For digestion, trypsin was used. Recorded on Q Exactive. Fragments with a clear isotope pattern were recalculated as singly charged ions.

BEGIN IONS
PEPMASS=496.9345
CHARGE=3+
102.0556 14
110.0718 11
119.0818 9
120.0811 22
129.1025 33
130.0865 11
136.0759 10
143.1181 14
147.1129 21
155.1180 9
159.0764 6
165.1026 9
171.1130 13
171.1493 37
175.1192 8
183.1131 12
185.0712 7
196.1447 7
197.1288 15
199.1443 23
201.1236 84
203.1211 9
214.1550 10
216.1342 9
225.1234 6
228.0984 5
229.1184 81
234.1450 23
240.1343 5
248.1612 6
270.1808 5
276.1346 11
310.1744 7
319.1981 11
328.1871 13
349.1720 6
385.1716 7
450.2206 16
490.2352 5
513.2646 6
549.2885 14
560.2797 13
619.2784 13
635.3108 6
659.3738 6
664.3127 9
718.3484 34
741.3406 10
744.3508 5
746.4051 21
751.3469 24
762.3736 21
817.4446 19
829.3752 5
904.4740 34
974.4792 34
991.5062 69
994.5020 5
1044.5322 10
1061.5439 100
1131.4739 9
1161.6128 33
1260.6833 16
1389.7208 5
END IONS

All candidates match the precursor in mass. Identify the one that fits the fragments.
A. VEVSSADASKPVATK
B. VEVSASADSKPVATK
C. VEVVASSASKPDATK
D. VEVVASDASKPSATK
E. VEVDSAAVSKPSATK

C, namely VEVVASSASKPDATK. Matched b and y ions stand at 9 for A, 9 for B, 13 for C, 10 for D and 8 for E.

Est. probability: 99%
Labelled peaks: 201.1236 a2, 229.1184 b2, 991.5062 y10, 171.1493 int VV-CO, 974.4792 y10-NH3, 904.4740 y9, 1161.6128 y12, 129.1025 y1-H2O, 199.1443 int VV, 147.1129 y1, 746.4051 y7, 817.4446 y8, 1260.6833 y13, 143.1181 int VA-CO, 102.0556 Imm-E, 328.1871 b3, 171.1130 int VA, 130.0865 y1-NH3, 319.1981 y3, 1044.5322 y11-H2O, 216.1342 int SK, 310.1744 b3-H2O, 385.1716 int PDAT, 659.3738 y6, 159.0764 int AS, 248.1612 y2, 513.2646 y5-H2O, 270.1808 int VVA, 1389.7208 y14